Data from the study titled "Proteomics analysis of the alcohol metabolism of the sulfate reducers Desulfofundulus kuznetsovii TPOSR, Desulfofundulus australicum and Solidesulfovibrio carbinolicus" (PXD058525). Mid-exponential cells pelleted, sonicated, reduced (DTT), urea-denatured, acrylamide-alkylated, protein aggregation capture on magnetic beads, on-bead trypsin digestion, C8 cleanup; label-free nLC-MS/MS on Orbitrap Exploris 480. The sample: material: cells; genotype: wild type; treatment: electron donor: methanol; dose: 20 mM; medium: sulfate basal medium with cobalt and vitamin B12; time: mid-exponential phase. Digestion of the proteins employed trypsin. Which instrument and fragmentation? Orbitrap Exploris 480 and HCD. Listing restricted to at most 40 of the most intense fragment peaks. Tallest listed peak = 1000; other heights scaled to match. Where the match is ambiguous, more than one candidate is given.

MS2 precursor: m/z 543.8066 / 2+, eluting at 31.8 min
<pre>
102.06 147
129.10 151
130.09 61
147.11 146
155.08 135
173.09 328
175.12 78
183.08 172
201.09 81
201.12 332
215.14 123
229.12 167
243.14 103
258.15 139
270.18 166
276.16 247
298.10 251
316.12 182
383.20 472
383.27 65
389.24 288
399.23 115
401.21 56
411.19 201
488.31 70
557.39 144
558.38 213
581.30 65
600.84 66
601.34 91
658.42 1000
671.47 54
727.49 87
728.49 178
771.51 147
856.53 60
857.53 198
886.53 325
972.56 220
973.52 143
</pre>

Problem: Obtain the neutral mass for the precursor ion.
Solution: 1085.599 Da, found by subtracting 1.00728 from the m/z and multiplying the difference by 2.

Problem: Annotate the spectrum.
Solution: y1+ (147.11); y2+ (276.16); y3+ (389.24); y4+ (488.31); y6+ (658.42); y7+ (771.51); y8+ (886.53); b2+ (201.09); b3+ (316.12); y1-H2O+ (129.10); y1-NH3+ (130.09); y2-H2O+ (258.15); b2-H2O+ (183.08); b3-H2O+ (298.10); b4-H2O+ (411.19); b6-H2O+ (581.30); a1+ (102.06); a2+ (173.09); int DI-CO (201.12); int IE-CO (215.14); int DI (229.12); int IE (243.14); int LGV (270.18); int ILGV (383.27); int DILG (399.23)

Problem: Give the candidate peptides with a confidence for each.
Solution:
* EADILGVIEK	99%